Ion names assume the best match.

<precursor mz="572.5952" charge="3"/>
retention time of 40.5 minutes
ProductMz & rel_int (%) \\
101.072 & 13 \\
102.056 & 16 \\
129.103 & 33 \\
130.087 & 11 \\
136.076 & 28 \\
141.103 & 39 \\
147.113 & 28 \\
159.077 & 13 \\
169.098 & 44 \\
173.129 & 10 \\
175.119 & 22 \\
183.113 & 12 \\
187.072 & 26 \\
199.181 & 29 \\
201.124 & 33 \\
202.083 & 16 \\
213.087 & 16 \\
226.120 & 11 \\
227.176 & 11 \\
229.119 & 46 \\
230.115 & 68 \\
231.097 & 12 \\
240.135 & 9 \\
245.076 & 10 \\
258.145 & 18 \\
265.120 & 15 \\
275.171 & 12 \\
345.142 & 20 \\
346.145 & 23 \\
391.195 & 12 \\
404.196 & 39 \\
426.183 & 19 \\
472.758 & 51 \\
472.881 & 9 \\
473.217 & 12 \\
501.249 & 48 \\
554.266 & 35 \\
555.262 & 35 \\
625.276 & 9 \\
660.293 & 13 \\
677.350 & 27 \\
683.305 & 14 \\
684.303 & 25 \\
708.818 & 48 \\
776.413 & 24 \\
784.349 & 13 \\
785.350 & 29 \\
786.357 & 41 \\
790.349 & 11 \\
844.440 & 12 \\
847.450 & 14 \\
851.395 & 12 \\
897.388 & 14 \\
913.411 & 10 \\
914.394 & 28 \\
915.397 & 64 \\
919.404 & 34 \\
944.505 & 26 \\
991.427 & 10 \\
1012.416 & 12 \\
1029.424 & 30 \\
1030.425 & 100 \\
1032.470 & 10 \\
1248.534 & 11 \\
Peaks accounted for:
102.06 → imm E
129.10 → y1-H2O
130.09 → y1-NH3
147.11 → y1
159.08 → a2
187.07 → b2
472.88 → y14+++
473.22 → y14+++ M+1
660.29 → y13++
708.82 → y14++
991.43 → y9
1248.53 → y12
ID: GEIPAGAEADDNEGDKK
Confidence: 0.90
PTMs: none
Elemental formula: C69H110N20O31
Calculated mass: 1714.7646 Da
Precursor mass error: -0.5 ppm
Bonds covered: 6 of 16
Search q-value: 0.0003
Neutral mass: 1714.764 Da
Stretches of unproven order: G1-E2, G6-E8, A9-K16
Likely co-fragmented peptide: SNPAVSTDVQK (2+), giving b2 202.08, y2 275.17, y6 677.35, y7 776.41, y8 847.45, y9 944.51

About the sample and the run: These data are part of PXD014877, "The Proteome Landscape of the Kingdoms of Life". Conditions of this sample: organism: Gallus gallus; fraction: high-pH fraction 7. Protease: trypsin. MS instrument: Q Exactive | fragmentation: HCD.